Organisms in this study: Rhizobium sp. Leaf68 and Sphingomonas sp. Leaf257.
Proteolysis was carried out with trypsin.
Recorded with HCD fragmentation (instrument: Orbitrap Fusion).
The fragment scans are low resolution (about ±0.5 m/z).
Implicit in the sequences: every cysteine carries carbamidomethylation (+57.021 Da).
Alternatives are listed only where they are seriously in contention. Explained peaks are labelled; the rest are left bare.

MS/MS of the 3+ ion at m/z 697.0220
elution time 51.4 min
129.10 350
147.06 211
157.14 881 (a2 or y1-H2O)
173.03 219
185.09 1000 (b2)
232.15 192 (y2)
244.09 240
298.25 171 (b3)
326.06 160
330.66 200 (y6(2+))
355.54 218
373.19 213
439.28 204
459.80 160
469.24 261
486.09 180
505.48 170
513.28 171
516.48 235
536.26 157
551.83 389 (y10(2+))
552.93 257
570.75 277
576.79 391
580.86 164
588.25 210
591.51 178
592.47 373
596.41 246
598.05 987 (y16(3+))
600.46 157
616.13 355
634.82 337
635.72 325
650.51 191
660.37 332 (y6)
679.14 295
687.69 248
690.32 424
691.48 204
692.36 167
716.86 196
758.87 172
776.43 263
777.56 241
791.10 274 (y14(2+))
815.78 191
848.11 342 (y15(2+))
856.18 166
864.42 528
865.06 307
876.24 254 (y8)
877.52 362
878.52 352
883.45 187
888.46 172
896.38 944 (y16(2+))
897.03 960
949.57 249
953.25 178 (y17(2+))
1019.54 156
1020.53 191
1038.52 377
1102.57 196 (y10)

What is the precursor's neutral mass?
2088.044 Da, from (m/z − 1.00728) × 3.

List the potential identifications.
1) AIIPNNINHPESEPM(ox)AIGR (0.99)

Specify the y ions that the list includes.
y2, y6, y8, y10, y14, y15, y16 and y17.

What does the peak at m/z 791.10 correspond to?
The identity of the m/z 791.10 peak is y14(2+): the last 14 residues (NINHPESEPMAIGR), charge 2+.